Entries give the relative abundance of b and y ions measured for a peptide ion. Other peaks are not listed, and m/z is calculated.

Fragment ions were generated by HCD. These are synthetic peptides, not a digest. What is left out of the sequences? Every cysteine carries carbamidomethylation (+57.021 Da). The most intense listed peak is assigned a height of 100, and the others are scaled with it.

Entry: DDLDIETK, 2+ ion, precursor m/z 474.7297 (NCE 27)
147.1128 18 y1
231.0612 56 b2
248.1605 30 y2
344.1452 10 b3
359.7027 7 y6^2+
377.2031 14 y3
459.1722 12 b4
490.2871 38 y4
572.2562 3 b5
605.3141 100 y5
718.3981 88 y6
833.4251 4 y7

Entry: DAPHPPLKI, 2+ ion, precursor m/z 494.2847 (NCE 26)
132.1019 25 y1
187.0713 12 b2
260.1969 21 y2
352.7263 13 y6^2+
401.2527 85 y7^2+
421.1830 45 b4
428.7374 12 b8^2+
436.7713 25 y8^2+
567.3865 100 y5
704.4454 11 y6
728.3726 82 b7
801.4981 20 y7
856.4676 26 b8

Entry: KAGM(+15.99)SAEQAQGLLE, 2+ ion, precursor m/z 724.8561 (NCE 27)
148.0604 16 y1
200.1394 2 b2
257.1608 1 b3
261.1445 90 y2
374.2286 5 y3
404.1962 3 b4
410.1869 4 b8^2+
431.2500 7 y4
445.7055 7 b9^2+
491.2282 2 b5
509.7347 12 b10^2+
538.2455 100 b11^2+
559.3086 6 y5
562.2654 8 b6
594.7875 33 b12^2+
630.3457 3 y6
651.3295 12 b13^2+
691.3079 11 b7
758.4043 2 y7
819.3665 14 b8
887.4469 2 y8
890.4036 20 b9
1018.4622 23 b10
1045.5160 1 y10
1075.4836 36 b11
1188.5677 44 b12
1301.6519 1 b13

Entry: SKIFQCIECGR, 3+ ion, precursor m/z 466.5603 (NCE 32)
175.1190 11 y1
196.5892 1 y3^2+
216.1343 16 b2
232.1404 11 y2
302.6763 8 b5^2+
317.6525 1 y5^2+
329.2183 10 b3
382.6916 4 b6^2+
392.1711 48 y3
397.6678 1 y6^2+
439.2336 1 b7^2+
476.2867 8 b4
521.2137 100 y4
583.7703 1 b9^2+
604.3453 9 b5
634.2977 24 y5
764.3760 12 b6
794.3284 15 y6
877.4600 1 b7
922.3870 2 y7
1069.4553 1 y8

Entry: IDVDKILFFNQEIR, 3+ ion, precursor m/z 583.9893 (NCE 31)
175.1190 20 y1
229.1183 60 b2
288.2030 37 y2
328.1867 5 b3
330.1772 3 y5^2+
342.7000 2 b6^2+
399.2420 4 b7^2+
403.7114 6 y6^2+
417.2456 25 y3
443.2137 7 b4
477.2456 3 y7^2+
545.3042 42 y4
546.3104 9 b9^2+
571.3086 38 b5
654.3771 18 y10^2+
659.3471 100 y5
684.3926 44 b6
711.8906 18 y11^2+
761.4248 33 y12^2+
797.4767 24 b7
806.4155 86 y6
818.9383 72 y13^2+
944.5452 26 b8
953.4839 83 y7
1066.5680 87 y8
1091.6135 5 b9
1179.6521 37 y9
1422.7739 2 y11

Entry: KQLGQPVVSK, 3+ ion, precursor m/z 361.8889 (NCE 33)
147.1128 93 y1
234.1448 100 y2
257.1608 18 b2
265.1708 17 y5^2+
333.2133 64 y3
370.2449 16 b3
427.2664 26 b4
432.2816 25 y4
529.3344 36 y5
555.3250 25 b5

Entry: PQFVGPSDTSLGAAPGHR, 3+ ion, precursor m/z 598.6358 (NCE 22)
175.1190 6 y1
226.1186 33 b2
233.6297 18 y4^2+
269.1483 7 y5^2+
304.6668 4 y6^2+
333.1775 19 y7^2+
373.1870 13 b3
389.7196 16 y8^2+
433.2356 11 y9^2+
466.2521 74 y4
472.2554 27 b4
483.7594 7 y10^2+
529.2769 11 b5
537.2892 35 y5
584.7889 10 y12^2+
608.3263 26 y6
633.3153 8 y13^2+
661.8260 32 y14^2+
665.3478 100 y7
711.3602 23 y15^2+
713.3617 6 b7
778.4318 15 y8
784.8944 42 y16^2+
810.3943 7 b17^2+
848.9237 8 y17^2+
865.4639 8 y9
1016.4683 19 b10

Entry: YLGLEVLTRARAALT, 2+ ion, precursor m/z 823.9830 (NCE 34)
120.0655 5 y1
233.1496 10 y2
277.1547 58 b2
334.1761 100 b3
379.7352 3 y7^2+
430.2591 5 y8^2+
447.2602 11 b4
486.8011 5 y9^2+
531.3250 6 y5
536.3353 50 y10^2+
576.3028 13 b5
600.8566 5 y11^2+
602.3621 19 y6
636.8748 43 b11^2+
657.3986 6 y12^2+
672.3933 10 b12^2+
675.3712 10 b6
685.9094 25 y13^2+
707.9119 30 b13^2+
742.4514 21 y14^2+
758.4631 3 y7
764.4539 46 b14^2+
788.4553 3 b7
859.5108 6 y8
972.5949 4 y9
1045.6040 6 b9
1071.6633 4 y10
1116.6411 2 b10
1200.7059 4 y11
1370.8114 8 y13

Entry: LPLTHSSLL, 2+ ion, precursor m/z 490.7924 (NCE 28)
132.1019 25 y1
211.1441 11 b2
245.1860 11 y2
281.6710 1 b5^2+
324.2282 1 b3
325.1870 2 b6^2+
332.2180 1 y3
368.7030 26 b7^2+
385.7240 1 y7^2+
419.2500 1 y4
425.2451 15 b8^2+
434.2504 100 y8^2+
556.3090 5 y5
562.3348 3 b5
649.3668 3 b6
657.3566 10 y6
736.3988 36 b7
770.4407 22 y7
849.4828 19 b8
867.4935 41 y8

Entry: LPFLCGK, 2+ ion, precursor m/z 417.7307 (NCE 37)
147.1128 11 y1
204.1343 31 y2
211.1441 5 b2
358.2125 12 b3
361.1887 22 y6^2+
364.1649 100 y3
477.2490 57 y4
624.3174 65 y5
721.3702 13 y6

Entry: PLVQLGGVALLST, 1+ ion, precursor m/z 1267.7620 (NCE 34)
207.0975 1 y2
211.1441 77 b2
310.2125 68 b3
438.2711 100 b4
551.3552 48 b5
608.3766 14 b6
665.3981 39 b7
764.4665 37 b8
835.5036 44 b9
948.5877 15 b10
1061.6718 2 b11

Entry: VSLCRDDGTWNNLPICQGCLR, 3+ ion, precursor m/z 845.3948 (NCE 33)
175.1190 6 y1
187.1077 2 b2
288.2030 2 y2
397.1758 1 y6^2+
448.2337 2 y3
502.2442 11 y8^2+
505.2551 6 y4
558.7863 2 y9^2+
633.3137 6 y5
652.7880 5 b11^2+
709.8095 5 b12^2+
731.3505 2 b6
766.3516 5 b13^2+
793.3444 22 y6
846.3774 7 b7
903.3989 3 b8
906.4284 10 y7
1003.4812 100 y8
1116.5653 5 y9
1190.5259 6 b10
1230.6082 3 y10
1304.5688 4 b11
1344.6511 2 y11
1418.6117 7 b12
1531.6958 3 b13

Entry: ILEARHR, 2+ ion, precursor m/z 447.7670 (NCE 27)
175.1190 100 y1
227.1754 35 b2
270.1617 75 y4^2+
583.3562 16 b5
668.3587 32 y5
720.4152 68 b6